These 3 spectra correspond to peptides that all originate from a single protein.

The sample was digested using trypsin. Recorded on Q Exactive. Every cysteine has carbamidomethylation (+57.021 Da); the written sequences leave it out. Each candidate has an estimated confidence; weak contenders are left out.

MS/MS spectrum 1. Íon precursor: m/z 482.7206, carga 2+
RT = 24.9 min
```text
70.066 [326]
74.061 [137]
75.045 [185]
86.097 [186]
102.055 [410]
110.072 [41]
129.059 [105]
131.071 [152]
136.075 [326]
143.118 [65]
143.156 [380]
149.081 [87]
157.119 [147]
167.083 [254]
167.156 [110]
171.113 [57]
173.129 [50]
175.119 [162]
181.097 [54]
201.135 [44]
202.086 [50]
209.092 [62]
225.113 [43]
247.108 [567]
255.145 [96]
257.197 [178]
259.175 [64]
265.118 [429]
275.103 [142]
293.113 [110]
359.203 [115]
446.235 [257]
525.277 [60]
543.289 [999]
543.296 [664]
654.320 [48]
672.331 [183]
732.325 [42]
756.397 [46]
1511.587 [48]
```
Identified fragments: 175.119 y1 | 359.203 y3 | 446.235 y4 | 543.289 y5 | 672.331 y6 | 293.113 b2 | 255.145 y2-NH3 | 525.277 y5-H2O | 654.320 y6-H2O | 275.103 b2-H2O | 102.055 a1 | 265.118 a2 | 70.066 immonium P | 136.075 immonium Y
Possible peptides:
#1 EYEPSSPR (almost certain, 99%)

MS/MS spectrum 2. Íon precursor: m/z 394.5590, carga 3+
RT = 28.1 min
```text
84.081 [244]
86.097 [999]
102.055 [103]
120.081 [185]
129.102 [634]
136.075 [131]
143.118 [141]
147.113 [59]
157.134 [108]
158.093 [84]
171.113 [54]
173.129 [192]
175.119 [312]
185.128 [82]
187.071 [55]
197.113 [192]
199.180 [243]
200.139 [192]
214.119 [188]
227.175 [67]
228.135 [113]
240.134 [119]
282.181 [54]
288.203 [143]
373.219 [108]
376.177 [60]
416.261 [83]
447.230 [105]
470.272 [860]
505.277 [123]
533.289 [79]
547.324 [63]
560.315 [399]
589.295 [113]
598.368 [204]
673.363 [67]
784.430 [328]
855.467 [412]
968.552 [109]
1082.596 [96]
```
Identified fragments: 175.119 y1 | 373.219 y3 | 470.272 y4 | 598.368 y5 | 784.430 y7 | 855.467 y8 | 968.552 y9 | 1082.596 y10 | 214.119 b2 | 158.093 y1-NH3 | 533.289 y10-NH3^2 | 157.134 int LA-CO | 185.128 int LA | 187.071 int GE | 200.139 int NL-CO | 228.135 int NL | 84.081 immonium K-NH3 | 86.097 immonium L/I | 102.055 immonium E
Possible peptides:
#1 VNLAGEKPPTR (almost certain, 99%)

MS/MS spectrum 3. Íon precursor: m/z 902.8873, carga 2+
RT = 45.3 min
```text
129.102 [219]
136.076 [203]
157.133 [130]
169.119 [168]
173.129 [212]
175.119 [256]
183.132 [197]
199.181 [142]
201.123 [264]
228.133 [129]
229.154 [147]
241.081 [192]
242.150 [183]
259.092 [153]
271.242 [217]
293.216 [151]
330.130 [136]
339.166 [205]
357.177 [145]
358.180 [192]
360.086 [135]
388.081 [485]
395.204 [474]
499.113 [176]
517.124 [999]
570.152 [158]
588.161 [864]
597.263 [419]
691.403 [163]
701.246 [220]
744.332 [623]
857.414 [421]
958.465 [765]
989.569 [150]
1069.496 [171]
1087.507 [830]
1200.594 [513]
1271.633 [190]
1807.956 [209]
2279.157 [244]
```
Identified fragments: 175.119 y1 | 395.204 y3 | 597.263 y5 | 744.332 y6 | 857.414 y7 | 958.465 y8 | 1087.507 y9 | 1200.594 y10 | 1271.633 y11 | 1069.496 y9-H2O | 241.081 int EE-H2O | 259.092 int EE | 330.130 int EEA | 136.076 immonium Y
Possible peptides:
#1 CDEEALETLFSDYGR (almost certain, 99%)

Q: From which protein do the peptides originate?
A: RRM domain-containing protein (LOC112285874, A0A2K1K7L6, Physcomitrium patens).

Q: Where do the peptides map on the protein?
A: VNLAGEKPPTR (300-310), EYEPSSPR (311-318), CDEEALETLFSDYGR (345-359).

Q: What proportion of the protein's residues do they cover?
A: The peptides include 34 of the 418 residues of the protein (8%).